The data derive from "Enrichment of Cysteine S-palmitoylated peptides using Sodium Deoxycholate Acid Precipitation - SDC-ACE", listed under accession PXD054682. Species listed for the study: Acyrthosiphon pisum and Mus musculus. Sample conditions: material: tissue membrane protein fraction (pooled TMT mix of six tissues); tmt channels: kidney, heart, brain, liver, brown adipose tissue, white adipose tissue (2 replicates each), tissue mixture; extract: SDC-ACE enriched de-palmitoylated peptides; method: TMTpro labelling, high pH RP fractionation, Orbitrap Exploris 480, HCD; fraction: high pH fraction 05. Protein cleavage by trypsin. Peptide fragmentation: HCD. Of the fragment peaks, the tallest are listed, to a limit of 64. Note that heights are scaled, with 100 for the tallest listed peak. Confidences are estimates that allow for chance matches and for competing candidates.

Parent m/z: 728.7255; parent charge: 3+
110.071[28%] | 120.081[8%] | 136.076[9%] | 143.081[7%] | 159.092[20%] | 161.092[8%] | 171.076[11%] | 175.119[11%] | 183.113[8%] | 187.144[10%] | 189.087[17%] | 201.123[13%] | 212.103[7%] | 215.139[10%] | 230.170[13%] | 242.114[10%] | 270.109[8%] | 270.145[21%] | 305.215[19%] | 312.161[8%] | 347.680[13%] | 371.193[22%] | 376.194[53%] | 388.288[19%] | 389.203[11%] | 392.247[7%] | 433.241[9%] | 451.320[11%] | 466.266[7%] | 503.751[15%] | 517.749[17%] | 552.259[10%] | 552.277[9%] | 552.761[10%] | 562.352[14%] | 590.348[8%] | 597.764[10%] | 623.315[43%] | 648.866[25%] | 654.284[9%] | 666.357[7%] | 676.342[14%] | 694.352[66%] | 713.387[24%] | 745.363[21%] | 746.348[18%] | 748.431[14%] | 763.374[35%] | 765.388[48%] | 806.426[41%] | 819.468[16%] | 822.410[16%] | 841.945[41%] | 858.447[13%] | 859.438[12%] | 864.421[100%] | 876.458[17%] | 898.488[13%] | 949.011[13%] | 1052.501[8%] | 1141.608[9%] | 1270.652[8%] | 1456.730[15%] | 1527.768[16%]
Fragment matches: 175.119 is y1 +R; 376.194 is y4 +GGS; 654.284 is y6 +YD; 864.421 is y8 +PL; 648.866 is y9(2+) +K[+304.2071]; 713.387 is y10(2+) +E; 806.426 is y11(2+) +W; 841.945 is y12(2+) +A; 898.488 is y13(2+) +L; 949.011 is y14(2+) +T; 189.087 is b2 +ST; 389.203 is b4 +VT; 171.076 is b2-18; 270.145 is b3-18; 371.193 is b4-18; 161.092 is a2; 748.431 is internal WEK[+304.2071]; 819.468 is internal AWEK[+304.2071]; 136.076 is imm. Y; 159.092 is imm. W; 305.215 is cleaved tag
Candidate: STVTLAWEK[+304.2071]PLYDGGSR (prob. 99%)
PTMs: a TMTpro tag on K9
Theoretical neutral mass: 2183.1547 Da
Cleavages seen: 11 of 16
Protein match: Titin (Ttn, A2ASS6)
Taxon: Mus musculus
Observed mass: 2183.155 Da
Residues whose order the peaks leave open: S1-T2, P10-L11, Y12-D13, G14-S16